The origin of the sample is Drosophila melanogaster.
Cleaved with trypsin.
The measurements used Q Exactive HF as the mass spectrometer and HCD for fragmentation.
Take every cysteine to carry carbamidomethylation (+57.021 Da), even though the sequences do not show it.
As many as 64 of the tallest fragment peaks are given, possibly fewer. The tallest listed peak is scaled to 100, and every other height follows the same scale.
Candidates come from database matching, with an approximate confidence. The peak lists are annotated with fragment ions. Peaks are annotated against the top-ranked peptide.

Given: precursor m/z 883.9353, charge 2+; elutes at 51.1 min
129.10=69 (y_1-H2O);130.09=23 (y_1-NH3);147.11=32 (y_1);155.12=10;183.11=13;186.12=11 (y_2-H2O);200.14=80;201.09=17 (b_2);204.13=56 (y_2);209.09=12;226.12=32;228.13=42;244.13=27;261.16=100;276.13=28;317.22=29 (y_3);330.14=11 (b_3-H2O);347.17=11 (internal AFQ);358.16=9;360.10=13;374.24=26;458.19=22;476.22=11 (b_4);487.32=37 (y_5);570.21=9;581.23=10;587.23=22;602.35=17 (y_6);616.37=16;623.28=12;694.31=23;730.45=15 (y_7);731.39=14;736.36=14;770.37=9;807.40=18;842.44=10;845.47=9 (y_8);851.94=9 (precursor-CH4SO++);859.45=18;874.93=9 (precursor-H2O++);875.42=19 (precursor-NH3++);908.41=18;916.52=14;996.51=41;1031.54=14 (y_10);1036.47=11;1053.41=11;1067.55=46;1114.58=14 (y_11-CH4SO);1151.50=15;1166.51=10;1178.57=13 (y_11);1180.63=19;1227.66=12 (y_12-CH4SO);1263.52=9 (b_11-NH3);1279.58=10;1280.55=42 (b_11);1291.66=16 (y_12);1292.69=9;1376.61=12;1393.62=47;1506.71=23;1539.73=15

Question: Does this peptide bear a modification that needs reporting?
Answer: Yes, namely oxidation on M6.

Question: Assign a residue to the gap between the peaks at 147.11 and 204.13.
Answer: For a gap of 57.02, the match is glycine (G), with residue mass 57.02.

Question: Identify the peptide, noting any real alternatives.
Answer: EAFQLM[Oxidation]DADKDGIIGK
Assignment confidence: 95%
Other possibilities: nothing close

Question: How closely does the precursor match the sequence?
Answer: Error +0.2 ppm vs. calculated m/z 883.9351.

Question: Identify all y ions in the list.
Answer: y1, y2, y3, y5, y6, y7, y8, y10, y11 and y12.

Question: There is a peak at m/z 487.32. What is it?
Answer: m/z 487.32 is assigned as y_5, that is, the last 5 residues (GIIGK), charge 1+.

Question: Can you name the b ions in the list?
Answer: b2, b4 and b11.